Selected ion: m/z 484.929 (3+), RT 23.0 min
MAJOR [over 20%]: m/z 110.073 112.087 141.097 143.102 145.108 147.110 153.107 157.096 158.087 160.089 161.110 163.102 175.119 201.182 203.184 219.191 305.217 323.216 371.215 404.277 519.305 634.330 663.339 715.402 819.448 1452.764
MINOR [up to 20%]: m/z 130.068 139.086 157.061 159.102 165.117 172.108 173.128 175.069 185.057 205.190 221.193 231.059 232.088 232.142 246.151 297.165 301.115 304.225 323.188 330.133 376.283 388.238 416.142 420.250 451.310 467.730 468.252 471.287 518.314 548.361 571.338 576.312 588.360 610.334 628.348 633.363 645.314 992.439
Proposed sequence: [iTRAQ8plex]-VDDSSGSIGRR [0.99]
Modifications: an iTRAQ 8-plex tag on the N-terminus | Calculated monoisotopic mass: 1451.7635 Da | Explained intensity: 38% | Backbone bonds with an ion: 7 of 10 | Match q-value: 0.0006 | Protein match: Glycine--tRNA ligase (GARS1, P41250) | Location: 647-657 | Organism: Homo sapiens | Measured neutral mass: 1451.765 Da
Annotated peaks:
  112.087 immonium R-NH3
  175.119 y1
  323.188 y6++
  371.215 y3-NH3
  376.283 a1
  388.238 y3
  404.277 b1
  467.730 y9++
  519.305 b2
  571.338 y5-NH3
  588.360 y5
  628.348 y6-NH3
  634.330 b3
  819.448 y8
  1452.764 p

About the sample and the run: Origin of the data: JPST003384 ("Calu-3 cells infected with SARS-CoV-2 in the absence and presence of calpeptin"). Organism: Homo sapiens. Digestion enzyme: trypsin. Mass spectrometer: TripleTOF 5600.